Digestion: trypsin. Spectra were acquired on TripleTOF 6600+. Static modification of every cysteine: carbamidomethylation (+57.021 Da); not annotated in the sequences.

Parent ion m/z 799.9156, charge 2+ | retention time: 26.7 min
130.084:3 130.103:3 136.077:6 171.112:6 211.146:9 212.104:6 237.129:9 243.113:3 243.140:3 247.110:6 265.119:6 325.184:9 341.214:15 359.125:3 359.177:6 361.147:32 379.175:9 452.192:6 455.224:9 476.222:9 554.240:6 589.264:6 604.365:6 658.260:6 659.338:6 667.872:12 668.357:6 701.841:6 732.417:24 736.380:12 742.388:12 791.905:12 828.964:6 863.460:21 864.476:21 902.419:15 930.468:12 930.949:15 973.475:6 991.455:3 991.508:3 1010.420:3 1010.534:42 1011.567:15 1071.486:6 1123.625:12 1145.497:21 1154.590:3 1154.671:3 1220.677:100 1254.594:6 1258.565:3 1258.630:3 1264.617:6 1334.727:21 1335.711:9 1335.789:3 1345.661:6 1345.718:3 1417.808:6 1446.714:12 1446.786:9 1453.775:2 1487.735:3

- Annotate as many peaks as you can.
  y6+ = 604.365; y7+ = 732.417; y8+ = 863.460; y9+ = 1010.534; y10+ = 1123.625; y11+ = 1220.677; y12+ = 1334.727; y12++ = 667.872; b2+ = 265.119; b4+ = 476.222; b6+ = 736.380; y1-NH3+ = 130.084; y12-NH3++ = 659.338; b2-H2O+ = 247.110; b3-H2O+ = 361.147; b11-H2O+ = 1264.617; int AV = 171.112; int PL = 211.146; int NP = 212.104; imm. Y = 136.077

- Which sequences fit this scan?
  YTNPLFMQSVTAVK
Match probability: 0.99
Not ruled out: none

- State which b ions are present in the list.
  b2, b4 and b6.